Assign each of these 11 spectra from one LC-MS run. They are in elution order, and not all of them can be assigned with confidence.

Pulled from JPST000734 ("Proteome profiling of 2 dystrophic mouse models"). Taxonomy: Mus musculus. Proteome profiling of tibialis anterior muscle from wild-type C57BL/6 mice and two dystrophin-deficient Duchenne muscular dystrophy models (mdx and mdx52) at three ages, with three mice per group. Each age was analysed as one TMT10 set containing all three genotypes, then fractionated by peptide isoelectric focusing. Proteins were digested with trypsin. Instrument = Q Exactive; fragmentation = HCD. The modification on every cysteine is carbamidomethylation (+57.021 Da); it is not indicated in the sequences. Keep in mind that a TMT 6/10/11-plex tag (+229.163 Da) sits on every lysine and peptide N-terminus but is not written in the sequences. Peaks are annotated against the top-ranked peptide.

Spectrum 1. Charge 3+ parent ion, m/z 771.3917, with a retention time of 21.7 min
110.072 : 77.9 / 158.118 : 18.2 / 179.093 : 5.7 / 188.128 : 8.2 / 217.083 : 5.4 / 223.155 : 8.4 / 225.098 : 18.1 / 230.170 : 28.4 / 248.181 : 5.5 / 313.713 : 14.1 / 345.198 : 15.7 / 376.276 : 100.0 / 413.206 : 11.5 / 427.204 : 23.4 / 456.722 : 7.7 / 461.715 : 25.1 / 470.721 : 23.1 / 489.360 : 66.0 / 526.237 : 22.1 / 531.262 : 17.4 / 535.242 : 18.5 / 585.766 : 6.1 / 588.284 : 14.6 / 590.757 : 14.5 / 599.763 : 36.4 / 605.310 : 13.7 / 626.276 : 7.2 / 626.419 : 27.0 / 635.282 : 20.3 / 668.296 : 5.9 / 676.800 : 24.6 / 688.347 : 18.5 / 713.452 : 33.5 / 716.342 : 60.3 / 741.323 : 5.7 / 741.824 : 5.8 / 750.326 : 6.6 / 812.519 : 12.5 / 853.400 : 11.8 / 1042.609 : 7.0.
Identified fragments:
| m/z | ion |
|---|---|
| 376.276 | y1 +K |
| 489.360 | y2 +I |
| 626.419 | y3 +H |
| 313.713 | y3++ |
| 713.452 | y4 +S |
| 812.519 | y5 +V |
| 1042.609 | y7 +TE |
| 345.198 | b1 +D |
| 531.262 | b3 +GE |
| 588.284 | b4 +G |
| 716.342 | b5 +Q |
| 853.400 | b6 +H |
| 427.204 | b6++ |
| 470.721 | b7++ +S |
| 535.242 | b8++ +E |
| 599.763 | b9++ +E |
| 635.282 | b10++ +A |
| 750.326 | b12++ +TE |
| 461.715 | b7-H2O++ |
| 526.237 | b8-H2O++ |
| 590.757 | b9-H2O++ |
| 626.276 | b10-H2O++ |
| 676.800 | b11-H2O++ |
| 741.323 | b12-H2O++ |
| 688.347 | a5 |
| 217.083 | internal SE |
| 225.098 | internal HS |
| 110.072 | Imm-H |
| 230.170 | intact tag |
| 741.824 | b12-H2O++ M+1 |
Assignment: DGEGQHSEEATEVSHIK as its M+1 isotope - 0.99

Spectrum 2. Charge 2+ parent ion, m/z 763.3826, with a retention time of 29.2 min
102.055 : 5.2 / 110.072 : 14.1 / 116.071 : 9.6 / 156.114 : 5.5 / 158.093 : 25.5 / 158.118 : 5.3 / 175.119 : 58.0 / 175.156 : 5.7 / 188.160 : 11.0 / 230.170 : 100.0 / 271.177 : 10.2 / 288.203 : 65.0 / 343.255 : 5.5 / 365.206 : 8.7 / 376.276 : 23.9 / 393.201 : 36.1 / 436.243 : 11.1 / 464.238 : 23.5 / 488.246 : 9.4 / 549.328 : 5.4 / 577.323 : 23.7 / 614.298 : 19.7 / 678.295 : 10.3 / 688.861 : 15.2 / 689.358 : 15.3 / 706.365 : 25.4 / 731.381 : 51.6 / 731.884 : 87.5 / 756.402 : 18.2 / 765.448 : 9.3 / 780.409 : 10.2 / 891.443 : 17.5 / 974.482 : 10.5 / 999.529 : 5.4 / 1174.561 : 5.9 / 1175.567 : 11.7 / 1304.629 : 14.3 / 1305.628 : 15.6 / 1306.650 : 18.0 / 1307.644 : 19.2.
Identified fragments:
| m/z | ion |
|---|---|
| 175.119 | y1 +R |
| 288.203 | y2 +L |
| 393.201 | b1 +M[+31.9898] |
| 464.238 | b2 +A |
| 577.323 | b3 +L |
| 706.365 | b4 +E |
| 891.443 | b6 +GQ |
| 158.093 | y1-NH3 |
| 271.177 | y2-NH3 |
| 756.402 | y7-CH4SO |
| 974.482 | b7-CH4SO |
| 1174.561 | b9-CH4SO |
| 365.206 | a1 |
| 436.243 | a2 |
| 549.328 | a3 |
| 731.381 | precursor-CH4SO++ |
| 102.055 | Imm-E |
| 230.170 | intact tag |
| 731.884 | precursor-CH4SO++ M+1 |
Assignment: M[+31.9898]ALEGQM[+15.9949]AELR - 0.90

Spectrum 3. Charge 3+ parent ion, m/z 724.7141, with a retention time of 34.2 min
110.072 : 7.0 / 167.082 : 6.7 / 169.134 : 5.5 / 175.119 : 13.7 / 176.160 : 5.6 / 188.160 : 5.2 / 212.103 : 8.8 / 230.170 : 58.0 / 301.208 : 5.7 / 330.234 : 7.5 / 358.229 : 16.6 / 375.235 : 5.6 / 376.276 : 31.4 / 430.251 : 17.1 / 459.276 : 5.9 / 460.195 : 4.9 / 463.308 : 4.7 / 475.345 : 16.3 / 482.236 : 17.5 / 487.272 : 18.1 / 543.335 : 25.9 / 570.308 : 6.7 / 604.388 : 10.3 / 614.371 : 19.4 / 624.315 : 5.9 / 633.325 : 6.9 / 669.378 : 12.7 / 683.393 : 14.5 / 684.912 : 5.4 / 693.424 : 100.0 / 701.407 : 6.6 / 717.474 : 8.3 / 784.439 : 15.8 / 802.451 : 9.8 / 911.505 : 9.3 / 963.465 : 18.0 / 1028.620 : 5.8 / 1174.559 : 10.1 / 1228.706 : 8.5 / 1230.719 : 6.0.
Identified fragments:
| m/z | ion |
|---|---|
| 175.119 | y1 +R |
| 375.235 | y3 +SL |
| 963.465 | y8 |
| 482.236 | y8++ |
| 1174.559 | y10 +PN |
| 301.208 | b1 +A |
| 430.251 | b2 +E |
| 543.335 | b3 +L |
| 614.371 | b4 +A |
| 701.407 | b5 +S |
| 802.451 | b6 +T |
| 683.393 | b5-H2O |
| 784.439 | b6-H2O |
| 460.195 | internal PD[-18.0106]HQ |
| 110.072 | Imm-H |
| 230.170 | intact tag |
Assignment: AELASTPVPNPD[-18.0106]HQESLR - 0.70; else AELASTPVPNPDHQE[-18.0106]SLR - 0.10
The peaks do not settle the modification site.

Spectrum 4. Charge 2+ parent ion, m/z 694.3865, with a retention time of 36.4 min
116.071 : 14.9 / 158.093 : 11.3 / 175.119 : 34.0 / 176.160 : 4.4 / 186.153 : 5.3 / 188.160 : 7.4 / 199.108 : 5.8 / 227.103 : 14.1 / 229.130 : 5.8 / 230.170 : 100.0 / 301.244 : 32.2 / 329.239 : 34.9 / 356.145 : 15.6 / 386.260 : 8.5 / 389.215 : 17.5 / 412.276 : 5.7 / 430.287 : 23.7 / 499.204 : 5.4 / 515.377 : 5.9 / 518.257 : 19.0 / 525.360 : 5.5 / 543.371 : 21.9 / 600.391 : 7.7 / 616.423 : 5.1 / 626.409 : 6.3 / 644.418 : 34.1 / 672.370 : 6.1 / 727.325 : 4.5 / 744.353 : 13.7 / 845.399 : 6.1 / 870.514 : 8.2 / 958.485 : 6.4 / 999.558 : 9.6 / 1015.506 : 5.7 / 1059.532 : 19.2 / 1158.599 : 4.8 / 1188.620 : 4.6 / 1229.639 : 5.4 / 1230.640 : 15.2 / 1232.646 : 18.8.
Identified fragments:
| m/z | ion |
|---|---|
| 175.119 | y1 +R |
| 389.215 | y3 +E[+14.0157]A |
| 518.257 | y4 +E |
| 744.353 | y6 +PE |
| 845.399 | y7 +T |
| 958.485 | y8 +L |
| 1059.532 | y9 +T |
| 329.239 | b1 +V |
| 430.287 | b2 +T |
| 543.371 | b3 +L |
| 644.418 | b4 +T |
| 870.514 | b6 +PE |
| 999.558 | b7 +E |
| 158.093 | y1-NH3 |
| 229.130 | y2-NH3 |
| 727.325 | y6-NH3 |
| 412.276 | b2-H2O |
| 525.360 | b3-H2O |
| 626.409 | b4-H2O |
| 301.244 | a1 |
| 515.377 | a3 |
| 616.423 | a4 |
| 199.108 | internal TP |
| 227.103 | internal PE |
| 356.145 | internal PEE |
| 499.204 | internal PEEE[+14.0157] |
| 230.170 | intact tag |
Assignment: VTLTPEEE[+14.0157]AR - 0.90

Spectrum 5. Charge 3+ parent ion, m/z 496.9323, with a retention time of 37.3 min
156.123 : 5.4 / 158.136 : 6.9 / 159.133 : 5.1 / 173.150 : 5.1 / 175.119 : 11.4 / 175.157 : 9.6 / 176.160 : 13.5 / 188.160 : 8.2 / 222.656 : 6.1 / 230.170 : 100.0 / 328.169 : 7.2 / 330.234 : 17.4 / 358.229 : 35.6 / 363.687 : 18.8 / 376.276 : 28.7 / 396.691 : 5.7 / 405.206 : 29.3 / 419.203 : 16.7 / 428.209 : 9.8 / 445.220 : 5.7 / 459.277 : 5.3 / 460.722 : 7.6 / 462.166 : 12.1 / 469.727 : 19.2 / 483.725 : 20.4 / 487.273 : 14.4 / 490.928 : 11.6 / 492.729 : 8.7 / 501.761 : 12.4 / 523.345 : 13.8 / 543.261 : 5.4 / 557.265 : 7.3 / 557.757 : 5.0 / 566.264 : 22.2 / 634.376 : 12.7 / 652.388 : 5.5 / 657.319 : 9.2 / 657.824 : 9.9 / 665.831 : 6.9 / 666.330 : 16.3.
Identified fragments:
| m/z | ion |
|---|---|
| 376.276 | y1 +K |
| 523.345 | y2 +F |
| 445.220 | y5++ +AQE[+37.9469] |
| 501.761 | y6++ +I |
| 358.229 | b1 +Q |
| 487.273 | b2 +E |
| 330.234 | a1 |
| 459.277 | a2 |
| 490.928 | precursor-H2O+++ |
| 230.170 | intact tag |
Assignment: QEIAQEFK with a calcium ion in place of two protons (+37.947 Da); the site is not settled - 0.90

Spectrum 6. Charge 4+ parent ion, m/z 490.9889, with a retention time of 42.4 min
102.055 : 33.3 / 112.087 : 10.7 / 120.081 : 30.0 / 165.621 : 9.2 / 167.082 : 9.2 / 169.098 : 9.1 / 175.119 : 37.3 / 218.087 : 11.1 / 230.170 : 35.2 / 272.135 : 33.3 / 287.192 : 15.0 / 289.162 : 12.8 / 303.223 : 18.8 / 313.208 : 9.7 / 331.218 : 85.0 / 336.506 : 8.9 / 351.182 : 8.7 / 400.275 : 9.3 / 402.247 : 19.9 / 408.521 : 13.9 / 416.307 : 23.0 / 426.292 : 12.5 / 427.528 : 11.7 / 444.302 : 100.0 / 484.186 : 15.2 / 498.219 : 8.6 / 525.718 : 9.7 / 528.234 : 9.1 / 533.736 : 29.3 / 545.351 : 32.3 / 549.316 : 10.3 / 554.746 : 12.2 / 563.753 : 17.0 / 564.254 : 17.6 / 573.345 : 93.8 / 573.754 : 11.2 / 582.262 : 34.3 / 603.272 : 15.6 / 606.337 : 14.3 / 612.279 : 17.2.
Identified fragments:
| m/z | ion |
|---|---|
| 175.119 | y1 +R |
| 289.162 | y2 +N |
| 402.247 | y3 +L |
| 549.316 | y4 +F |
| 606.337 | y5 +G |
| 331.218 | b1 +T |
| 444.302 | b2 +L |
| 573.345 | b3 +E |
| 272.135 | y2-NH3 |
| 426.292 | b2-H2O |
| 303.223 | a1 |
| 416.307 | a2 |
| 545.351 | a3 |
| 169.098 | internal PA |
| 102.055 | Imm-E |
| 112.087 | Imm-R-NH3 |
| 120.081 | Imm-F |
| 230.170 | intact tag |
Assignment: TLETPAAQM[+15.9949]EGFLNR, carrying a calcium ion in place of two protons (+37.947 Da) at an undetermined site - 0.85

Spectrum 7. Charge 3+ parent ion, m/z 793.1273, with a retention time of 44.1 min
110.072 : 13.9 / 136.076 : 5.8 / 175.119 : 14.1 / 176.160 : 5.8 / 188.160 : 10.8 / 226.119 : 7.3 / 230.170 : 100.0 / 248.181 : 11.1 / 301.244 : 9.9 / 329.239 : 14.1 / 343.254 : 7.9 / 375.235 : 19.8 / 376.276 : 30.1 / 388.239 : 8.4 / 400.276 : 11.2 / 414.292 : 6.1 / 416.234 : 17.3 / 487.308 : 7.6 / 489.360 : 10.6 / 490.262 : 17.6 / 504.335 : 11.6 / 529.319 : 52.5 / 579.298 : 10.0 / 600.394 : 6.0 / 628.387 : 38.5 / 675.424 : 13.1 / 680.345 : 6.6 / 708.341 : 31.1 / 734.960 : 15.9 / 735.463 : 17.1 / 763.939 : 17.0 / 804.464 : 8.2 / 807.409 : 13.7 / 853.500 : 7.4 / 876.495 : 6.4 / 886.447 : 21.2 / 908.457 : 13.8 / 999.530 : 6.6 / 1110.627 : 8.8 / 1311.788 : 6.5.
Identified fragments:
| m/z | ion |
|---|---|
| 376.276 | y1 +K |
| 489.360 | y2 +L |
| 675.424 | y4 +GE |
| 804.464 | y5 +E |
| 734.960 | y9++ |
| 416.234 | b2 +GE |
| 579.298 | b3 +Y |
| 708.341 | b4 +E |
| 807.409 | b5 +V |
| 908.457 | b6 +T |
| 600.394 | y3-H2O |
| 388.239 | a2 |
| 680.345 | a4 |
| 136.076 | Imm-Y |
| 230.170 | intact tag |
| 735.463 | y9++ M+1 |
Assignment: GEYEVTPPKLEGELK as its M+1 isotope - 0.99

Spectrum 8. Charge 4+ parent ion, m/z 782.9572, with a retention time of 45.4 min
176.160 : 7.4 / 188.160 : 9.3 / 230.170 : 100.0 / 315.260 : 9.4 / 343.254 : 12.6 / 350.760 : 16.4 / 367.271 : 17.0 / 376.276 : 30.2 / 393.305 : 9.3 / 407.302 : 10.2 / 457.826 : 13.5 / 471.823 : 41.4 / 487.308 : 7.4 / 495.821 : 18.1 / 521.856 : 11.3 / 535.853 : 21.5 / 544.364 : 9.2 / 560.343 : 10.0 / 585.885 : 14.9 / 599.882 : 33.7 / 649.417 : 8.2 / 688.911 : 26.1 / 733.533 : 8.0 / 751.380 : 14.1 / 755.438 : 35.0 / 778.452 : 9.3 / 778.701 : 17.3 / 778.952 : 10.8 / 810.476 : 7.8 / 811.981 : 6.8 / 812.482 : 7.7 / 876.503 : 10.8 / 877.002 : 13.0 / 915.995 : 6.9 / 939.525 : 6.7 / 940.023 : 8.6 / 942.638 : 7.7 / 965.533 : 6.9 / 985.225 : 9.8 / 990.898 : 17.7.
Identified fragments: none
Assignment: no confident match

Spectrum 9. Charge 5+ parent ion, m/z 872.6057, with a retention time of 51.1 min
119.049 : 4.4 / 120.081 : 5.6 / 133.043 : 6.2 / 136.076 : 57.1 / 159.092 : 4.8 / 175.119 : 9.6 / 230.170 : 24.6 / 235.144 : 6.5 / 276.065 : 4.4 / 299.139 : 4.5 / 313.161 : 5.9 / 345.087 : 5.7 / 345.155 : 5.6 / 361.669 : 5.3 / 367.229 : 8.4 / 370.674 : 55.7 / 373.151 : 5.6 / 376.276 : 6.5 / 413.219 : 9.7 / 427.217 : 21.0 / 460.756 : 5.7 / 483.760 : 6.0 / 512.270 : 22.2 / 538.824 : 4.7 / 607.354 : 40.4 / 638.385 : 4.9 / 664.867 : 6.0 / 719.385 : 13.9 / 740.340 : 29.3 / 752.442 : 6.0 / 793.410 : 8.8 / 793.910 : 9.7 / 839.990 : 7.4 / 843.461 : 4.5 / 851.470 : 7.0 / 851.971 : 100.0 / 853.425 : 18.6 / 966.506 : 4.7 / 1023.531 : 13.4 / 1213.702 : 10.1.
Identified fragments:
| m/z | ion |
|---|---|
| 175.119 | y1 +R |
| 719.385 | y6 |
| 538.824 | y7++ +K |
| 1213.702 | y8 +H |
| 607.354 | y8++ |
| 664.867 | y9++ +N[+0.9840] |
| 793.410 | y11++ +PC |
| 367.229 | b1 +H |
| 313.161 | b3++ +EE |
| 740.340 | b4 +D |
| 370.674 | b4++ |
| 853.425 | b5 +L |
| 427.217 | b5++ |
| 966.506 | b6 +L |
| 483.760 | b6++ |
| 1023.531 | b7 +G |
| 512.270 | b7++ |
| 361.669 | b4-H2O++ |
| 276.065 | internal DC |
| 133.043 | Imm-C(cam) |
| 136.076 | Imm-Y |
| 159.092 | Imm-W |
| 230.170 | intact tag |
| 793.910 | y11++ M+1 |
Assignment: HEEDLLGYYVDCCVAGTNMWEPCN[+0.9840]HKPIGYNR as its M+2 isotope - 0.90

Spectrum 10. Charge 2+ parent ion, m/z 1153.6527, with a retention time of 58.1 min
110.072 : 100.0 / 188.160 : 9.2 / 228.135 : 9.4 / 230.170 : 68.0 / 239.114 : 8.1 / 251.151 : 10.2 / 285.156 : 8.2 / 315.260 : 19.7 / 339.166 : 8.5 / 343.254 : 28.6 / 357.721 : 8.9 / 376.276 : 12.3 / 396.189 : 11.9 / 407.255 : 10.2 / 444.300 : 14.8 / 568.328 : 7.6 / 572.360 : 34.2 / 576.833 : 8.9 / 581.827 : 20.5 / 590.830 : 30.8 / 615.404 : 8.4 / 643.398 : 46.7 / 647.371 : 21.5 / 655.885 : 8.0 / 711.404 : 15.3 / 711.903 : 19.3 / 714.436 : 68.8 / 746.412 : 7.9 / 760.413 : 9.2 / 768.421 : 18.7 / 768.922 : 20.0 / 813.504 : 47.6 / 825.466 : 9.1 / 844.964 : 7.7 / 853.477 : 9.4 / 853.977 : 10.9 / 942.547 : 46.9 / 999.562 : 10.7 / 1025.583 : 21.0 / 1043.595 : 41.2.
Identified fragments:
| m/z | ion |
|---|---|
| 343.254 | b1 +L |
| 444.300 | b2 +T |
| 572.360 | b3 +Q |
| 643.398 | b4 +A |
| 714.436 | b5 +A |
| 813.504 | b6 +V |
| 942.547 | b7 +E |
| 1043.595 | b8 +T |
| 647.371 | b10++ +HL |
| 711.404 | b11++ +Q |
| 768.421 | b12++ +N |
| 853.477 | b14++ +LG |
| 1025.583 | b8-H2O |
| 844.964 | b14-NH3++ |
| 315.260 | a1 |
| 615.404 | a4 |
| 228.135 | internal NL |
| 239.114 | internal TH |
| 251.151 | internal HL |
| 285.156 | internal NLG |
| 110.072 | Imm-H |
| 230.170 | intact tag |
| 711.903 | b11++ M+1 |
| 768.922 | b12++ M+1 |
| 853.977 | b14++ M+1 |
Assignment: LTQAAVETHLQNLGLGGELL - 0.99

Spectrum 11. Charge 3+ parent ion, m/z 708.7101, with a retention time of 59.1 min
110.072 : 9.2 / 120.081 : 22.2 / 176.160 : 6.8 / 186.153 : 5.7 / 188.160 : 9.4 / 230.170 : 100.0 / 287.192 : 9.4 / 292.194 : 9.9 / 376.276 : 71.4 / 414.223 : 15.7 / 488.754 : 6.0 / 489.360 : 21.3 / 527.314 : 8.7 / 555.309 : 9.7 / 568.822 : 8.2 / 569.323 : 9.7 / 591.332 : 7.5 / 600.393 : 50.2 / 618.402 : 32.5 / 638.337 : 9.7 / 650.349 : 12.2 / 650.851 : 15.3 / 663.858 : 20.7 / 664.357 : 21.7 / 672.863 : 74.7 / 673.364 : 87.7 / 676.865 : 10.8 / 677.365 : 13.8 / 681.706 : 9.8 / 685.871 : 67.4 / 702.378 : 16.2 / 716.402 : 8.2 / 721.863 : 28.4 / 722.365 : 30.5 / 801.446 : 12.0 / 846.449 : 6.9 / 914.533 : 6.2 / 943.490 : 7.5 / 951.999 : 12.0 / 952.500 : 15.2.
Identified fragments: none
Assignment: none found